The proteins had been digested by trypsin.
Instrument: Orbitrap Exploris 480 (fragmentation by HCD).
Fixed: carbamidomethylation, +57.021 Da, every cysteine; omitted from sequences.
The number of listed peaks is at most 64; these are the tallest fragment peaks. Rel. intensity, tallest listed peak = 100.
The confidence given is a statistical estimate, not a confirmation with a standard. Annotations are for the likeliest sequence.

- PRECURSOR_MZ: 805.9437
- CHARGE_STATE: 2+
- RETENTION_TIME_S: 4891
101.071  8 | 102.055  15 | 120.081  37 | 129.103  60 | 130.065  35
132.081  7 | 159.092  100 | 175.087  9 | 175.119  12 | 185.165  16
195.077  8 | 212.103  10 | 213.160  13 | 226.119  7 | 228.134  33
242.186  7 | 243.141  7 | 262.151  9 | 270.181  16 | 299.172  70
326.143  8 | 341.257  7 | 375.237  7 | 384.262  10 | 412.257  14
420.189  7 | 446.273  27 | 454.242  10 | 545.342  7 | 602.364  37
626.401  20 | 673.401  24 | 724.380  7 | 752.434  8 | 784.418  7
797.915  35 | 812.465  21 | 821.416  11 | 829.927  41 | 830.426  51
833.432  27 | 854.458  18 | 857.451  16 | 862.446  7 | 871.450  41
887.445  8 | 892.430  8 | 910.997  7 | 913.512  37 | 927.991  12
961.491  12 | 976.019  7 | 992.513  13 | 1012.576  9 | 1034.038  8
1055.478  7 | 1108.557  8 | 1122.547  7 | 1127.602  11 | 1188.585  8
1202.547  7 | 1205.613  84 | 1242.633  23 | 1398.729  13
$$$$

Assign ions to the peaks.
{"Imm-Q": 101.071, "Imm-E": 102.055, "y1": 175.119, "a2": 185.165, "b2": 213.160, "a3": 242.186, "b3": 270.181, "y5": 626.401, "y7": 812.465, "y8": 913.512, "y9": 1012.576, "y10": 1127.602, "y11": 1242.633, "y13": 1398.729}

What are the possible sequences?
VLGVDDVTGEPLIQR (99%)

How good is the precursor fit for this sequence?
m/z calculated: 805.9410. Resulting error: +3.3 ppm.

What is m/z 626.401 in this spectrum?
m/z 626.401 is labelled y5, which refers to the last 5 residues (PLIQR), charge 1+.

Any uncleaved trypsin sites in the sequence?
It has none.

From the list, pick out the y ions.
y1, y5, y7, y8, y9, y10, y11 and y13.